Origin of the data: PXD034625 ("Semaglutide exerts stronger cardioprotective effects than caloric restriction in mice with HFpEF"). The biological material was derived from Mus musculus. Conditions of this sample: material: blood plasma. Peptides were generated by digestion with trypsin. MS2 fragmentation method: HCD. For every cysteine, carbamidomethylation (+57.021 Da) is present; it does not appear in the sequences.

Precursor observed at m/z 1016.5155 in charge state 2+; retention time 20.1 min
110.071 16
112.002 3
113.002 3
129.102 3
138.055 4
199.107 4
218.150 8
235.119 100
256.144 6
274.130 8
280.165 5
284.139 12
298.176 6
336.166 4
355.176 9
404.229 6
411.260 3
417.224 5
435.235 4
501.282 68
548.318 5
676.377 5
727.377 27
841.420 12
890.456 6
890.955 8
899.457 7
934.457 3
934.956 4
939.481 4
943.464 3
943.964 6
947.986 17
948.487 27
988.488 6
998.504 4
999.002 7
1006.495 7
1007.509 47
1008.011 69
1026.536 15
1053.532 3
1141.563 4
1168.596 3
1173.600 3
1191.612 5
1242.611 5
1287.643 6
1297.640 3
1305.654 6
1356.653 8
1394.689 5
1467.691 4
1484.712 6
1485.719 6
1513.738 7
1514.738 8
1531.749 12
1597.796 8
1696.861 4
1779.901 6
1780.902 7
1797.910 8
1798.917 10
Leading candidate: HPTVLQNTDGKNPEPWAK - 0.99
Monoisotopic mass: 2031.0174 Da | Error: -0.5 ppm | Matched intensity: 94% | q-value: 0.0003 | From protein: Inhibitor of carbonic anhydrase (Inhca, Q9DBD0) | Protein positions: 557-574 | Species: Mus musculus
Annotation: 235.119 = b_2 | 1008.011 = p-NH3++ | 501.282 = y_4 | 1007.509 = p-H2O++ | 948.487 = y_17++ iso1 | 727.377 = y_6 | 947.986 = y_17++ | 110.071 = immonium H | 1026.536 = y_9 | 1531.749 = b_14 | 284.139 = internal PW | 841.420 = y_7 | 1798.917 = y_16 iso1 | 355.176 = internal PWA | 1356.653 = y_12 | 218.150 = y_2 | 890.955 = y_16-H2O++ iso1 | 1797.910 = y_16 | 1597.796 = y_14 | 1514.738 = b_14-H2O iso1 | 1006.495 = b_9 | 1780.902 = y_16-H2O iso1 | 1513.738 = b_14-H2O | 899.457 = y_16++ | 256.144 = internal PW-CO | 1287.643 = b_12-H2O | 1485.719 = y_13 iso1 | 890.456 = y_16-H2O++ | 1484.712 = y_13 | 298.176 = internal PTV | 1779.901 = y_16-H2O | 404.229 = y_3 | 988.488 = b_9-H2O | 1305.654 = b_12 | 943.964 = b_17++ iso1 | 417.224 = b_4-H2O | 548.318 = b_5 | 1242.611 = y_11 | 280.165 = internal PTV-H2O | 1191.612 = b_11 | 676.377 = b_6 | 1467.691 = y_13-NH3 | 435.235 = b_4 | 939.481 = y_17-NH3++ | 1141.563 = y_10 | 934.956 = b_17-NH3++ | 336.166 = b_3 | 1696.861 = y_15 | 199.107 = internal PT | 943.464 = b_17++ | 129.102 = y_1-H2O | 1173.600 = b_11-H2O | 934.457 = b_17-H2O++ | 411.260 = internal PTVL